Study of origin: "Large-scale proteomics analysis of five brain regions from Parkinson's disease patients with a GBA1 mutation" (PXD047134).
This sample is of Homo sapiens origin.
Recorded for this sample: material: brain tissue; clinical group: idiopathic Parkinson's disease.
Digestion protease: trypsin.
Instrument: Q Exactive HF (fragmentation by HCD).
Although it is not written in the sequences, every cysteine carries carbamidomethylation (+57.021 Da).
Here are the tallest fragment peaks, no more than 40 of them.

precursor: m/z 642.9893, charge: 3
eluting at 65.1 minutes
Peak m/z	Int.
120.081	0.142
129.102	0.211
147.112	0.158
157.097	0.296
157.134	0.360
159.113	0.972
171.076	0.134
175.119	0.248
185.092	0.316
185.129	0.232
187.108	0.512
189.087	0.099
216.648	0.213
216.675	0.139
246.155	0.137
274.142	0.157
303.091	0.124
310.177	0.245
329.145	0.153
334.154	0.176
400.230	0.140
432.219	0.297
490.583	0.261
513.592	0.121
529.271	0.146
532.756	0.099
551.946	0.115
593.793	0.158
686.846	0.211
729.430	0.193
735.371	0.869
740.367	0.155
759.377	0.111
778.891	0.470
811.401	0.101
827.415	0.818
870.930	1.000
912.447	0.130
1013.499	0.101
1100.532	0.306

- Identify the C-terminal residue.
  The residue is arginine (R).

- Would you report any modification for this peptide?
  No modifications to list.

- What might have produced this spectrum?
  SVSPSPSVLSEGRDEPQR - 0.99

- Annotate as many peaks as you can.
  int. SP-CO = 157.10, a_2 = 159.11, y_1 = 175.12, int. SP = 185.09, b_2 = 187.11, b_3 = 274.14, y_3 = 400.23, y_4 = 529.27, y_15+++ = 551.95, y_10++ = 593.79, y_12++ = 686.85, y_13++ = 735.37, y_14++ = 778.89, y_15++ = 827.42, y_16++ = 870.93